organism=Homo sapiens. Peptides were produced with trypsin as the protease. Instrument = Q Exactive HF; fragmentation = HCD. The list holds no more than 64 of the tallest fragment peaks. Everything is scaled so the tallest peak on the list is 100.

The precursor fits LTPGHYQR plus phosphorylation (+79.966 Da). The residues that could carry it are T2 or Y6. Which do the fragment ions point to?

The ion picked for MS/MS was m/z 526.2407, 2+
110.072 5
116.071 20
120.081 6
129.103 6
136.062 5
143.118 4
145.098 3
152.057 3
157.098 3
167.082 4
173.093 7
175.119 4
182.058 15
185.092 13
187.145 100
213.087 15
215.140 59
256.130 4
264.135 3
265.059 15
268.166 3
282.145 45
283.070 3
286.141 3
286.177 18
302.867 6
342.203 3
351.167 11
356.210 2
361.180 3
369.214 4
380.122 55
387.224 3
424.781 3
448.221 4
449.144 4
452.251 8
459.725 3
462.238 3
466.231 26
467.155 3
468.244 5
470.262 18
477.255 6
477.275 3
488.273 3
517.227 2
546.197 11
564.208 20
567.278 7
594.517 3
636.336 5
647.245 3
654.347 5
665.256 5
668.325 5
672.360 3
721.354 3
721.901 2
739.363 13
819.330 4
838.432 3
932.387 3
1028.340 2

b2 at 215.140, b4 at 369.214 and y3 at 546.197 will fit Y6 but will not fit T2. The modified site is Y6, giving LTPGHY(ph)QR.

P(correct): 90%
Fragment assignments: {"110.072": "immonium H", "175.119": "y1", "187.145": "a2", "215.140": "b2", "256.130": "internal TPG", "369.214": "b4", "477.255": "prec-98^2", "517.227": "prec-18^2", "546.197": "y3", "665.256": "y4-18"}